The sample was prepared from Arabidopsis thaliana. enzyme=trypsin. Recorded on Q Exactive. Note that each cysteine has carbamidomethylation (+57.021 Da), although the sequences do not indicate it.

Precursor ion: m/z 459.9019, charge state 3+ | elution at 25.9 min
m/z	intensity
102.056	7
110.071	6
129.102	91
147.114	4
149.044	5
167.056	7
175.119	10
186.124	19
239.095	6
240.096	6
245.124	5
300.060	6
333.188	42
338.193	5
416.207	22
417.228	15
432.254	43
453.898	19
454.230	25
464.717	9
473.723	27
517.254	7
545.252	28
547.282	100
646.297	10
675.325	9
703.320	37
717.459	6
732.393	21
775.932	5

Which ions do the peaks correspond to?
- immonium E, 102.056
- y1, 175.119
- int GK, 186.124
- y2-NH3, 245.124
- y3, 333.188
- y6 2+, 338.193
- b3, 416.207
- y8 2+, 417.228
- y4, 432.254
- prec-H2O 3+, 453.898
- prec-NH3 3+, 454.230
- b8-H2O 2+, 464.717
- b8 2+, 473.723
- a4, 517.254
- b4, 545.252
- y5, 547.282
- b5, 646.297
- a6, 675.325
- b6, 703.320
- y7, 732.393

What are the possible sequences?
RMQETGKDVASR
Posterior probability: 0.99

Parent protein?
NAB domain-containing protein (At1g64330, A0A5S9WRX0), residues 322 to 333 (other genes whose proteins hold it: 3).